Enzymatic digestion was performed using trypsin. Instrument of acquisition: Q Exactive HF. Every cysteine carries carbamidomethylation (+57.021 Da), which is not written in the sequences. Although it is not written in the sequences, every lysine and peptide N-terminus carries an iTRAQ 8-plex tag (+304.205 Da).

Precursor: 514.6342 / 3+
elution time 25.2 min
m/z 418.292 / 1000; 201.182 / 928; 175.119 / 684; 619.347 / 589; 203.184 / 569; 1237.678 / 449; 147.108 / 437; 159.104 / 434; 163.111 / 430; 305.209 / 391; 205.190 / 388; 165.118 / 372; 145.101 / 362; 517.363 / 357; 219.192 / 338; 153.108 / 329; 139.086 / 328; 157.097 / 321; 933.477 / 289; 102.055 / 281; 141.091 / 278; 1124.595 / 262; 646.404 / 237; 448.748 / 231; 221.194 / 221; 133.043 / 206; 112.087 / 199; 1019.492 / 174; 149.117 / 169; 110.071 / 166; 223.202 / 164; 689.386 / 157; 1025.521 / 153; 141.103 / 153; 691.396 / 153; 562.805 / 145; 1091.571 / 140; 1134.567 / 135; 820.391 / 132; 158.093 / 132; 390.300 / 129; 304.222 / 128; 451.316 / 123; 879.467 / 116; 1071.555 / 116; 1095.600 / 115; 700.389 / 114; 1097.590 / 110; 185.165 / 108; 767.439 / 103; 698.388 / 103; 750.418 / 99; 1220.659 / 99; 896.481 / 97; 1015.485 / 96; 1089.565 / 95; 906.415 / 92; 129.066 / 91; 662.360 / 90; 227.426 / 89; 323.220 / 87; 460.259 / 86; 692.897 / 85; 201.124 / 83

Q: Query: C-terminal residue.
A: Arginine [R].

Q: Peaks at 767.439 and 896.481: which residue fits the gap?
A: They sit 129.042 apart, and that matches glutamate (E) (residue mass 129.043).

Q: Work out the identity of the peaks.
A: y1 at 175.12; y3 at 767.44; y4 at 896.48; y4++ at 448.75; y5 at 1025.52; y6 at 1124.60; y6++ at 562.81; b1 at 418.29; b2 at 517.36; b3 at 646.40; y1-NH3 at 158.09; y3-NH3 at 750.42; y4-NH3 at 879.47; a1 at 390.30; immonium E at 102.06; immonium R-NH3 at 112.09; immonium C(cam) at 133.04; whole tag at 305.21

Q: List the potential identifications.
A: LVEECKR
Conf.: almost certain

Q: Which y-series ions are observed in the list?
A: y1, y3, y4, y5 and y6.

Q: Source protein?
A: MSP domain-containing protein (A0A8C2SD00), residues 357 to 363 (shared; other genes: 8).

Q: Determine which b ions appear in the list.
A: b1, b2 and b3.